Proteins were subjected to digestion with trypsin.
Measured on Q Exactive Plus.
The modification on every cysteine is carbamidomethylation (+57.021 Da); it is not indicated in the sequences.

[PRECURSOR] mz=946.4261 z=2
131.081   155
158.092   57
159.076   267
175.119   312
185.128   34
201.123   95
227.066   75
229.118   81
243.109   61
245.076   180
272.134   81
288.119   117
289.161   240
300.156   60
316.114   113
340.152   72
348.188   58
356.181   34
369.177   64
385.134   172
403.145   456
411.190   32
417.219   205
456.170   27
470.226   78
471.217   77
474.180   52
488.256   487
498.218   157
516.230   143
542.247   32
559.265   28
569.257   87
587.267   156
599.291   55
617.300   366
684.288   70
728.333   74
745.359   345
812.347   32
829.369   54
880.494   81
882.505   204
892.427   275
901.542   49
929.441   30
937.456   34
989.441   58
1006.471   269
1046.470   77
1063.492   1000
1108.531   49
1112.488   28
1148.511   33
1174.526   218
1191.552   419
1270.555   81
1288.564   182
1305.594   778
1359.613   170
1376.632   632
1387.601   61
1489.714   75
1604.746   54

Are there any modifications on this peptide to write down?
No, none.

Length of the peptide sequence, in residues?
Number of residues: 17.

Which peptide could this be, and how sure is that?
SAEDLANQGNFQEAQNR
Confidence in the match: near certain

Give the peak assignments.
- y9, 1063.492
- y11, 1305.594
- y12, 1376.632
- y4, 488.256
- b4, 403.145
- y10, 1191.552
- y5, 617.300
- y6, 745.359
- y1, 175.119
- y7, 892.427
- y8, 1006.471
- b2, 159.076
- y2, 289.161
- y10-17, 1174.526
- y3, 417.219
- y11-17, 1288.564
- int(ED), 245.076
- b4-18, 385.134
- y12-17, 1359.613
- b5-18, 498.218
- b6, 587.267
- a2, 131.081
- b5, 516.230
- b3, 288.119
- int(AED), 316.114
- int(DL-28), 201.123
- b6-18, 569.257
- y2-17, 272.134
- int(DL), 229.118
- y9-17, 1046.470
- int(ED-18), 227.066
- y13, 1489.714
- y6-17, 728.333
- b7-17, 684.288
- int(NQ), 243.109
- int(DLA), 300.156
- y8-17, 989.441
- y1-17, 158.092
- y5-18, 599.291
- y14, 1604.746
- b8, 829.369
- int(LA), 185.128
- b8-17, 812.347

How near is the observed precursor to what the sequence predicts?
m/z calculated: 946.4301. Resulting error: -4.2 ppm.

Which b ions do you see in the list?
b2, b3, b4, b5, b6 and b8.

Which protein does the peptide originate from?
VWFA domain-containing protein (PHATRDRAFT_54892, B7G6X2), residues 419 to 435.

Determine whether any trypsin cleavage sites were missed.
It has none.